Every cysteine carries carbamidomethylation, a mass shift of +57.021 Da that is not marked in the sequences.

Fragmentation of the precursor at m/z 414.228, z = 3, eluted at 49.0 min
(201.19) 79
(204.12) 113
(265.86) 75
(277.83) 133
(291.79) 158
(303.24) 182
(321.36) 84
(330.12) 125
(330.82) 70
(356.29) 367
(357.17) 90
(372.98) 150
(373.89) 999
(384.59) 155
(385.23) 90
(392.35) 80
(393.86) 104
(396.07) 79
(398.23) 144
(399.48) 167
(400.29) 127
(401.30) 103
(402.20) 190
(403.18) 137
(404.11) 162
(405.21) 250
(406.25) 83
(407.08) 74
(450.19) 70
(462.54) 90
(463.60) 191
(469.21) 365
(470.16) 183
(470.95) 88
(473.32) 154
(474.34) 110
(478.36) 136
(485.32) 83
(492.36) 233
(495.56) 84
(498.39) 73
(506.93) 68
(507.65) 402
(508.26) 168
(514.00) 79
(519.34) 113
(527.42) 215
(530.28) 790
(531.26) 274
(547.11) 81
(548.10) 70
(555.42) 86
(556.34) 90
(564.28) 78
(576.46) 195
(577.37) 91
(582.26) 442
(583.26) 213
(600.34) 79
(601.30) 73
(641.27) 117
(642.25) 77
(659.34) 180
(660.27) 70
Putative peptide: AWGPGLEGGIVGK
How sure: near certain, 99%
Modified residues: none
Molecular formula: C57H89N15O16
Explained intensity: 39%
Protein match: Filamin-A (Flna, Q8BTM8)
Position in protein: 581-593
Precursor neutral mass: 1239.662 Da
Identified fragments:
y2: 204.12
y6++: 265.86
b6++: 291.79
y3: 303.24
y7++: 330.12
b7++: 356.29
y4-H2O: 398.23
b5: 469.21
y5: 473.32
y11++: 492.36
b11++: 519.34
y6: 530.28
y6 iso1: 531.26
b6-H2O: 564.28
b6: 582.26
b6 iso1: 583.26
y7: 659.34
y7 iso1: 660.27

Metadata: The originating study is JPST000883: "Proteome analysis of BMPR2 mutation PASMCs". The material is from Mus musculus. The sample: material: pulmonary artery smooth muscle cells; treatment: hypoxia. Protease for the digest: trypsin. Acquisition instrument: Orbitrap Fusion ETD. Low-resolution MS/MS; allow 0.5 m/z on fragment masses.